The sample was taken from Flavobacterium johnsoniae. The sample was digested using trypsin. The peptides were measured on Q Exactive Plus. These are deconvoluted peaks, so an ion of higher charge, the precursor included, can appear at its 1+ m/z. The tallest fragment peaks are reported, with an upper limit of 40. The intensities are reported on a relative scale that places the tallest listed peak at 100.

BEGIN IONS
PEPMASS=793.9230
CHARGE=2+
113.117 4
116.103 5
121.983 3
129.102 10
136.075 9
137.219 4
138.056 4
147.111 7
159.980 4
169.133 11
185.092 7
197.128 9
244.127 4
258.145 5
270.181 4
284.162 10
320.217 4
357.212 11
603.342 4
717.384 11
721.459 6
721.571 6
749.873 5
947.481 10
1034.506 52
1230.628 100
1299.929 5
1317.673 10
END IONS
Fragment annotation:
147.111 y1+
603.342 y6+
717.384 y7+
947.481 y9+
1034.506 y10+
1230.628 y12+
1317.673 y13+
270.181 b3+
357.212 b4+
129.102 a2+
169.133 int(PV-CO)
185.092 int(SP)
197.128 int(PV)
258.145 int(GIS)
284.162 int(SPV)
Candidates, best first: {"VGISPVSTENASANIK": 0.90}
Chemical formula: C67H115N19O25
Calculated mass: 1585.8312 Da
Share of listed intensity explained: 81%
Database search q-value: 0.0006